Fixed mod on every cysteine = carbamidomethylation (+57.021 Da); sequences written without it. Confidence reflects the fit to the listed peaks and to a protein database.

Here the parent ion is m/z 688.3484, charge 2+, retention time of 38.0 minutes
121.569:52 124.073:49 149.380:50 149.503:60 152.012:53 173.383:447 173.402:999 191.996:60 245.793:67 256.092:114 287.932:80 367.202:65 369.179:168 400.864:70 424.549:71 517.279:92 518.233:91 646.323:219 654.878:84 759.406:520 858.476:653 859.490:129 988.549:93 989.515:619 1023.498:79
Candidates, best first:
  DGTLMVLEDNLR [90%]
Molecular formula: C57H98N16O21S | Mass error: +0.7 ppm | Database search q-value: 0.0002 | Organism: Ferrimicrobium acidiphilum
Interpreted peaks:
121.569 52 none
124.073 49 none
149.380 50 none
149.503 60 none
152.012 53 none
173.383 447 none
173.402 999 none
191.996 60 none
245.793 67 none
256.092 114 b3-H2O
287.932 80 none
367.202 65 none
369.179 168 b4-H2O
400.864 70 none
424.549 71 none
517.279 92 y4
518.233 91 b5
646.323 219 y5
654.878 84 none
759.406 520 y6
858.476 653 y7
859.490 129 none
988.549 93 none
989.515 619 y8
1023.498 79 none

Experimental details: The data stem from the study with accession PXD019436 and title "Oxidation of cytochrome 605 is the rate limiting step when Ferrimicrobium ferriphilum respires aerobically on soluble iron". Sample source (organism): Ferrimicrobium acidiphilum DSM 19497. Sample details: run type: fraction series; strain: DSM 19497; material: cells; fraction: basic reverse phase fraction 07. The digesting enzyme was trypsin. Acquired on Orbitrap Fusion with HCD.